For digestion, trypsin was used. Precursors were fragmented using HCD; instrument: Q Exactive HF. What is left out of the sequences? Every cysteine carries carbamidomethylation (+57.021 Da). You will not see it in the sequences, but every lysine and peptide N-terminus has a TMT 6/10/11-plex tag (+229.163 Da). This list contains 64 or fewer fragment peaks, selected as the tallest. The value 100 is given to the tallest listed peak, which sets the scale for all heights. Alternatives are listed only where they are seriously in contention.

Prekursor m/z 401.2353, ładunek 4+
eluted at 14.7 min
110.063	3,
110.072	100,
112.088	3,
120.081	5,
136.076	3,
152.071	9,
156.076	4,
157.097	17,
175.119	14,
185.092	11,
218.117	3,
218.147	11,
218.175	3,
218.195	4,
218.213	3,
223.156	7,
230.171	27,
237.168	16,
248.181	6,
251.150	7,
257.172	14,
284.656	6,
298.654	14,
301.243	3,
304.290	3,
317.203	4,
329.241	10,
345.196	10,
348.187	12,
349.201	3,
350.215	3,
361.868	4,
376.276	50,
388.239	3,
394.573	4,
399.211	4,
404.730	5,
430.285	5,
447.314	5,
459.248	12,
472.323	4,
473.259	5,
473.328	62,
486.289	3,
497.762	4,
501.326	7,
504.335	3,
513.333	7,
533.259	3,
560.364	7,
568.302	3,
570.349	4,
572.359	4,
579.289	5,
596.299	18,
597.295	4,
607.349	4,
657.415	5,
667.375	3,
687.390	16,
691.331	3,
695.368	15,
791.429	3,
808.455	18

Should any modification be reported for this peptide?
No modifications to list.

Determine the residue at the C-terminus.
Lysine, i.e. K.

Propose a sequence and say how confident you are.
- DNHVIHPSPK	confident, 99%

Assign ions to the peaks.
376.276 is y1+; 473.328 is y2+; 237.168 is y2++; 560.364 is y3+; 657.415 is y4+; 345.196 is b1+; 596.299 is b3+; 298.654 is b3++; 695.368 is b4+; 348.187 is b4++; 808.455 is b5+; 404.730 is b5++; 473.259 is b6++; 791.429 is b5-NH3+; 317.203 is a1+; 568.302 is a3+; 667.375 is a4+; 157.097 is int(PS-CO); 185.092 is int(PS); 223.156 is int(IH-CO); 251.150 is int(IH); 110.072 is Imm-H; 230.171 is intact tag

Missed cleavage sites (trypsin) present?
It has none.

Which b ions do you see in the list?
b1, b3, b4, b5 and b6.

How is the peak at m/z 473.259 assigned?
m/z 473.259 is b6++: the first 6 residues (DNHVIH), charge 2+.